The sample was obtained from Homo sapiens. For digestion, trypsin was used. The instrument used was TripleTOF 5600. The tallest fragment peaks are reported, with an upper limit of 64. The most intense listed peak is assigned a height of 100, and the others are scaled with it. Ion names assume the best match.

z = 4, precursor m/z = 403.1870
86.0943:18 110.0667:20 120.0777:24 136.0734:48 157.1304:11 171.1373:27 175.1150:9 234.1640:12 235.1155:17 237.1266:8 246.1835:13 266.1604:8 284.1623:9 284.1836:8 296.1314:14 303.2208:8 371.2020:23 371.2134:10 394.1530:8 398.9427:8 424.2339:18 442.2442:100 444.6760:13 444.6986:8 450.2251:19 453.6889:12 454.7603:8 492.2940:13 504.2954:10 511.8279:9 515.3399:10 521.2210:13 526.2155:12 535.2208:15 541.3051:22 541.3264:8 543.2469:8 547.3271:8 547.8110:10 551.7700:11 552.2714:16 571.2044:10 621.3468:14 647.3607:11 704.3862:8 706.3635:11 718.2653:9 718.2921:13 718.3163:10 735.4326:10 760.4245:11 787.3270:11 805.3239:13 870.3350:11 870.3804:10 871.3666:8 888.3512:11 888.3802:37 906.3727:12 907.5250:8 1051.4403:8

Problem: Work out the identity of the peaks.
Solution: 86.0943 imm(L/I); 136.0734 imm(Y); 371.2020 y3; 394.1530 b6-H2O²⁺; 424.2339 y4-H2O; 442.2442 y4; 444.6760 b7-H2O²⁺; 453.6889 b7²⁺; 526.2155 b8-H2O²⁺; 535.2208 b8²⁺; 541.3051 y5; 571.2044 b4; 704.3862 y6; 718.2921 b5; 805.3239 b6; 888.3512 b7-H2O; 906.3727 b7; 1051.4403 b8-H2O

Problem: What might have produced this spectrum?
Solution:
* C(cam)C(cam)HLFSTYVASHK, probability 0.99

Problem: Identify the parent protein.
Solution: Golgi resident protein GCP60 (ACBD3, Q9H3P7), residues 168 to 180.

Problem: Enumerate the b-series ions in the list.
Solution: b4, b5, b6, b7 and b8.

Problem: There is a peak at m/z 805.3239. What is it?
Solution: The peak at m/z 805.3239 belongs to b6, i.e. the first 6 residues (CCHLFS), charge 1+.

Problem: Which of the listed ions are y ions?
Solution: y3, y4, y5 and y6.